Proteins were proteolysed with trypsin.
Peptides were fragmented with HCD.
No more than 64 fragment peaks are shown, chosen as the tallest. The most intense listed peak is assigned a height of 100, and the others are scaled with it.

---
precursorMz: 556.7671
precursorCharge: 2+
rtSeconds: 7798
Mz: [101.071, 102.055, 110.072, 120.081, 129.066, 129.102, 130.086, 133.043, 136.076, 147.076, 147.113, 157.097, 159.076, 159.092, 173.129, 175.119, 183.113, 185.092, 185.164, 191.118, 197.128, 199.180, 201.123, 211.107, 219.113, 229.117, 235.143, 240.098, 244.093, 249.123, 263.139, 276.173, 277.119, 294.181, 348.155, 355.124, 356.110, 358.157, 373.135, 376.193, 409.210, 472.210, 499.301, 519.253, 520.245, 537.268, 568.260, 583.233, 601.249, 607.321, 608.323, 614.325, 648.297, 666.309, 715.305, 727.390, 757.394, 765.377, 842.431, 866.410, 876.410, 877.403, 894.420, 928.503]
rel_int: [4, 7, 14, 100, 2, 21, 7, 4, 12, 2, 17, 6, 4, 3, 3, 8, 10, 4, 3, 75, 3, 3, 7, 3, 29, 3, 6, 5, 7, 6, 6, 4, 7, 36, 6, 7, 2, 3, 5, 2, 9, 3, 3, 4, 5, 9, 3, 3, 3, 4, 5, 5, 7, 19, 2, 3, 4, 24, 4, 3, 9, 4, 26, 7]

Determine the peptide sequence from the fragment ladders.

The precursor m/z of 556.7671 at charge 2+ translates to a neutral mass of 1111.520 Da.

y ions in order from the C-terminus, measured from water plus a proton (19.018):
y1 147.113: +128.095 = K
y2 294.181: +147.068 = F
y3 409.210: +115.029 = D
y4 537.268: +128.058 = Q
y5 666.309: +129.041 = E
y6 765.377: +99.068 = V
y7 894.420: +129.043 = E
What is left from the last y ion to MH+: 218.11 = a gap consistent with A + F

b fragments, read from the N-terminus, starting with one proton (1.007):
b2 219.113: +218.106 = a gap consistent with A + F
b3 348.155: +129.042 = E

Partial sequence: (218.106 Da)EVEQDFK.

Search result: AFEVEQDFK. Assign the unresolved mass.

Gap 218.106 -> AF (218.106)
Total: 1111.519 Da calculated, 1111.520 Da from the precursor.

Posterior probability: 0.99
Marked peaks:
147.113 → y_1
294.181 → y_2
409.210 → y_3
537.268 → y_4
666.309 → y_5
765.377 → y_6
894.420 → y_7
219.113 → b_2
348.155 → b_3
129.102 → y_1-H2O
130.086 → y_1-NH3
276.173 → y_2-H2O
519.253 → y_4-H2O
520.245 → y_4-NH3
648.297 → y_5-H2O
876.410 → y_7-H2O
191.118 → a_2
201.123 → int. EV-CO
211.107 → int. EV-H2O
229.117 → int. EV
244.093 → int. QD
249.123 → int. FE-CO
277.119 → int. FE
355.124 → int. EQD-H2O
373.135 → int. EQD
101.071 → imm. Q
102.055 → imm. E
120.081 → imm. F